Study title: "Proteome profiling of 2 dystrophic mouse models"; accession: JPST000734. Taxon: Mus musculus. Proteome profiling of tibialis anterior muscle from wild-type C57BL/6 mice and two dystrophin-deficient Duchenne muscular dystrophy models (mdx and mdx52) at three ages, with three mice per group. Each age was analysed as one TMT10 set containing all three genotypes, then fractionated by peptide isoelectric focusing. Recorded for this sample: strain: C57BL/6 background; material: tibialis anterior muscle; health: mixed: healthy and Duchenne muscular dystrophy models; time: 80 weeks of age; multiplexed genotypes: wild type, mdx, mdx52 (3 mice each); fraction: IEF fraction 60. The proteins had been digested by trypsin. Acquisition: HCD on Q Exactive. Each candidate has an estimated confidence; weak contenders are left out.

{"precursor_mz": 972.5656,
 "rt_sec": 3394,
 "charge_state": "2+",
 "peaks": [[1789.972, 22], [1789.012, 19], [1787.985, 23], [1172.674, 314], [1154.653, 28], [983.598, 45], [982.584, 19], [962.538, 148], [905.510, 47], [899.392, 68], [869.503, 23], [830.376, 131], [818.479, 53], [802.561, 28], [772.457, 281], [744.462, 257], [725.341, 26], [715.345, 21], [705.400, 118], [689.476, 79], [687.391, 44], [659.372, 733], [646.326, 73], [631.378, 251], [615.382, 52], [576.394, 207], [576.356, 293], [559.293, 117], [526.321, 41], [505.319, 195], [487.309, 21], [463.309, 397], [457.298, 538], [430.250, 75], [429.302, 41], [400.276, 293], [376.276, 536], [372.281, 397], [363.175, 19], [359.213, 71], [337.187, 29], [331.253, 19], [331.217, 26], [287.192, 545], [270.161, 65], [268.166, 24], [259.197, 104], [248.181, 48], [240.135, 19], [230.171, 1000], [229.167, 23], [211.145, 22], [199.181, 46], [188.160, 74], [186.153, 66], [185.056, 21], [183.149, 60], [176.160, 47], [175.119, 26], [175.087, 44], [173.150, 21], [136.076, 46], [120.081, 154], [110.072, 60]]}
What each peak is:
  376.276 y1
  505.319 y2
  576.356 y3
  705.400 y4
  818.479 y5
  905.510 y6
  962.538 y7
  1172.674 y9
  287.192 b1
  400.276 b2
  457.298 b3
  659.372 b4
  772.457 b5
  869.503 b6
  982.584 b7
  487.309 y2-H2O
  687.391 y4-H2O
  1154.653 y9-H2O
  259.197 a1
  372.281 a2
  429.302 a3
  631.378 a4
  744.462 a5
  183.149 internal LP-CO
  211.145 internal LP
  268.166 internal PLG
  230.171 whole tag
Possible peptides:
1) (tmt)-GIGW(ox)LPLGSLEAEK(tmt), 0.90
Formula: C84[13C]8H148N18[15N]2O25; Monoisotopic mass: 1943.1134 Da; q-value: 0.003; Protein's organism: Mus musculus